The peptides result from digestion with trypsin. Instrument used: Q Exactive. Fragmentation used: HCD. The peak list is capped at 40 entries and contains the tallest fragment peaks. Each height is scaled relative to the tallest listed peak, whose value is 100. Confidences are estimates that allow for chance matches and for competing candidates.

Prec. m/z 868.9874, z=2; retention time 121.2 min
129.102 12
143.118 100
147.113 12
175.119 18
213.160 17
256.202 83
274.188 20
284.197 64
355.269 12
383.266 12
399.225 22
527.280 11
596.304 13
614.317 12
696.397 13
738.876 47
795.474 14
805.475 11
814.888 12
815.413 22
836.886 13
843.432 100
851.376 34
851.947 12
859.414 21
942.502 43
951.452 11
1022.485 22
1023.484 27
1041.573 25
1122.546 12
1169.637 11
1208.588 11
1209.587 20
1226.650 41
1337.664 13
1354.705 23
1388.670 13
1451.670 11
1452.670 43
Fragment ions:
* 175.119 = y1
* 213.160 = b2
* 256.202 = a3
* 274.188 = y2
* 284.197 = b3
* 355.269 = a4
* 383.266 = b4
* 795.474 = b8
* 843.432 = y8
* 942.502 = y9
* 1041.573 = y10
* 1169.637 = y11
* 1226.650 = y12
* 1354.705 = y13
Potential peptides: {"VLAVQGQVVPATNADVR": "very high"}
Modifications: none
Formula: C75H129N23O24
Calculated mass: 1735.9581 Da
Error: +1.2 ppm
Bonds covered: 10 of 16
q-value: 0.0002
Measured neutral mass: 1735.960 Da
Residues the ladder does not order: V1-L2, P10-D15